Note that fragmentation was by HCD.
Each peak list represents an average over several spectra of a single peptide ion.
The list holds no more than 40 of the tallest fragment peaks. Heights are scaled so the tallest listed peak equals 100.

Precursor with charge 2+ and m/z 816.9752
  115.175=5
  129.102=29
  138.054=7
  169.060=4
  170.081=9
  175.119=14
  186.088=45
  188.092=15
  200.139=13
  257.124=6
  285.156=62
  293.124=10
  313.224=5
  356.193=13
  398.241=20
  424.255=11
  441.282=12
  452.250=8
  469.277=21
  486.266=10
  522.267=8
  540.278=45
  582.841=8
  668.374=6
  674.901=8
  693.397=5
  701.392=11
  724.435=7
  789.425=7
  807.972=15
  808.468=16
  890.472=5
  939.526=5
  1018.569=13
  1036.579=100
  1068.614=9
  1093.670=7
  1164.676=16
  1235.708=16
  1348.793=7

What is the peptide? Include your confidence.
GQVLAKPGTIKPHTK(cm) - 0.99

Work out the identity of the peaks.
169.060 is b2-NH3, 186.088 is b2, 188.092 is y1-NH3, 200.139 is internal AK, 285.156 is b3, 313.224 is internal LAK, 398.241 is b4, 441.282 is a5, 452.250 is b5-NH3, 469.277 is b5, 522.267 is y4-H2O, 540.278 is y4, 582.841 is y10^2+, 668.374 is y5, 674.901 is y12^2+, 724.435 is y13^2+, 807.972 is prec-H2O^2+, 808.468 is prec-NH3^2+, 939.526 is y8, 1018.569 is y9-H2O, 1036.579 is y9, 1093.670 is b11, 1164.676 is y10, 1235.708 is y11, 1348.793 is y12

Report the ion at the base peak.
The m/z 1036.579 peak is y9, meaning the last 9 residues (PGTIKPHTK), charge 1+.

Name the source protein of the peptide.
Elongation factor Tu 2 (tufB, P0CE48), residues 290 to 304; number of other genes with the same peptide: 1.

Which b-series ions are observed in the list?
b2, b3, b4, b5 and b11.